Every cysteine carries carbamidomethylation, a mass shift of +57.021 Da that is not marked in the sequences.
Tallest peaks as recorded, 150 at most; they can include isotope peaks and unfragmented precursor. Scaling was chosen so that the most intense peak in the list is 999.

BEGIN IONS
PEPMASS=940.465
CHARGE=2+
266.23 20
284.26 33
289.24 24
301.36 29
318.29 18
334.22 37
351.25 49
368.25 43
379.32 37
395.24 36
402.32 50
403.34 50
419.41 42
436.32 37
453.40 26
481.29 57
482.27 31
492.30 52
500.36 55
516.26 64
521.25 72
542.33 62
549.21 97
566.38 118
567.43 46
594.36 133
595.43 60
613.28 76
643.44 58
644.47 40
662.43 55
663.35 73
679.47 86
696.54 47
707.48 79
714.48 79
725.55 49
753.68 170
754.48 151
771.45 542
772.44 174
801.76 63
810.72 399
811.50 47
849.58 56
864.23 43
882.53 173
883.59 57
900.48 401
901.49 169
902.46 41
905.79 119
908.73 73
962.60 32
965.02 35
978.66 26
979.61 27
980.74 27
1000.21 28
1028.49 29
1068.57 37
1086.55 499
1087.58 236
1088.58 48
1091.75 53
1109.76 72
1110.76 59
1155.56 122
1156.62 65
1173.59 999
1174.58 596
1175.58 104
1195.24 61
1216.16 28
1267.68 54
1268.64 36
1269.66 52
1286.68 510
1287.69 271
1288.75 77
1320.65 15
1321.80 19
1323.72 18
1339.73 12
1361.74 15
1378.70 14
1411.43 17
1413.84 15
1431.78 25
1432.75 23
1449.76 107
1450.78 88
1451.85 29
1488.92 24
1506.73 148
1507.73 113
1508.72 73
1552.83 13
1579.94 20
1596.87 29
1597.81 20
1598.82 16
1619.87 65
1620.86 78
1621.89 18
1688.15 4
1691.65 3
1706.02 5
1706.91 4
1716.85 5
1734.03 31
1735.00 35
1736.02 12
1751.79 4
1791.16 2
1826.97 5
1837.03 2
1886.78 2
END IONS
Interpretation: FLLGYLSWEGTAEEHK, 99%
Matched intensity: 70%
Bond coverage: 13 of 15
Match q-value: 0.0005
Protein match: TBC1 domain family member 17 (TBC1D17, Q9HA65)
Position in protein: 322-337
Taxon: Homo sapiens
Precursor neutral mass: 1878.915 Da
Order not fixed by the main ion series: F1-L2
Ions assigned: 284.26 -> y2 | 542.33 -> y4 | 613.28 -> y5 | 714.48 -> y6 | 771.45 -> y7 | 900.48 -> y8 | 1086.55 -> y9 | 1173.59 -> y10 | 1286.68 -> y11 | 1449.76 -> y12 | 725.55 -> y12^2+ | 1506.73 -> y13 | 1619.87 -> y14 | 810.72 -> y14^2+ | 594.36 -> b5 | 707.48 -> b6 | 980.74 -> b8 | 1109.76 -> b9 | 1267.68 -> b11 | 1596.87 -> b14 | 1734.03 -> b15 | 266.23 -> y2-18 | 395.24 -> y3-18 | 882.53 -> y8-18 | 1068.57 -> y9-18 | 1155.56 -> y10-18 | 1269.66 -> y11-17 | 1431.78 -> y12-18 | 962.60 -> b8-18 | 1091.75 -> b9-18 | 566.38 -> a5 | 679.47 -> a6 | 772.44 -> y7 M+1 | 883.59 -> y8-18 M+1 | 901.49 -> y8 M+1 | 1087.58 -> y9 M+1 | 1110.76 -> b9 M+1 | 1174.58 -> y10 M+1 | 1287.69 -> y11 M+1 | 1450.78 -> y12 M+1 | 1507.73 -> y13 M+1 | 1597.81 -> b14 M+1 | 1620.86 -> y14 M+1 | 1735.00 -> b15 M+1

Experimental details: This sample is of Homo sapiens origin. Conditions of this sample: strain: MDA-MB-231; material: cells; extract: avidin pulldown of biotinylated proteins. Proteins were digested with trypsin. Instrument for these spectra: LTQ Orbitrap Velos. Fragment tolerance: 0.5 m/z.